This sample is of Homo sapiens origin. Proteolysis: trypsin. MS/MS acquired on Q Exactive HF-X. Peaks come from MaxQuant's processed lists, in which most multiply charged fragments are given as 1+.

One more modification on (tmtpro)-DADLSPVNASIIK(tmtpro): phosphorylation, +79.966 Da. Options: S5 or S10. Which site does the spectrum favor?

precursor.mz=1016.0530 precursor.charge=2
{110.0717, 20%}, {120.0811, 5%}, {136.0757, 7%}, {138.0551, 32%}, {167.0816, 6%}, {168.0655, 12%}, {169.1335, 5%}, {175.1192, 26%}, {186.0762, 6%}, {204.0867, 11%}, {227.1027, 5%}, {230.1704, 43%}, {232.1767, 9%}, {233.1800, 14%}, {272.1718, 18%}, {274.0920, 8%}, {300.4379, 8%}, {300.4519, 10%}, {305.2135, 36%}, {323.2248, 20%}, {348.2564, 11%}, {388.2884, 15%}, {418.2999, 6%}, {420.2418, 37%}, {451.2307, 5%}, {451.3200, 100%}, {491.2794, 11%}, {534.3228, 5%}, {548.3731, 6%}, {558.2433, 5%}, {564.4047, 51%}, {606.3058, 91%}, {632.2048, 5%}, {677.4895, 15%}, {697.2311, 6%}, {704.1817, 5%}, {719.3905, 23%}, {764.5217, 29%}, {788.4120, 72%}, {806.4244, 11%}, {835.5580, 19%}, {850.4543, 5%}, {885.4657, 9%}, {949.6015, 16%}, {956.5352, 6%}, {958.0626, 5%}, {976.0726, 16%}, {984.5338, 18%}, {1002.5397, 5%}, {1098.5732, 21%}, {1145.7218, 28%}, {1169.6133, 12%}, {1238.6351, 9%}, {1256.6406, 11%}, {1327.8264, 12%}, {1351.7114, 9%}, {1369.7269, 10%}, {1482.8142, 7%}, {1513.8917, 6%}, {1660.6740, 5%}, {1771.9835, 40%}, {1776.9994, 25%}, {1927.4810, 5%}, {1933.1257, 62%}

With the modification on S5 there is a fit to y4 at 764.5217, y5 at 835.5580 and y8 at 1145.7218; with it on S10 there is not. With the modification at S5, the peptide reads (tmtpro)-DADLS(ph)PVNASIIK(tmtpro).

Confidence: near certain
Explained peaks: 305.2135 (tag ion); 420.2418 (b1); 451.3200 (y1); 491.2794 (b2); 564.4047 (y2); 606.3058 (b3); 677.4895 (y3); 719.3905 (b4); 764.5217 (y4); 788.4120 (b5-H3PO4); 835.5580 (y5); 885.4657 (b6-H3PO4); 949.6015 (y6); 984.5338 (b7-H3PO4); 1098.5732 (b8-H3PO4); 1145.7218 (y8); 1169.6133 (b9-H3PO4); 1256.6406 (b10-H3PO4); 1327.8264 (y10-H3PO4); 1369.7269 (b11-H3PO4); 1482.8142 (b12-H3PO4); 1513.8917 (y12-H3PO4)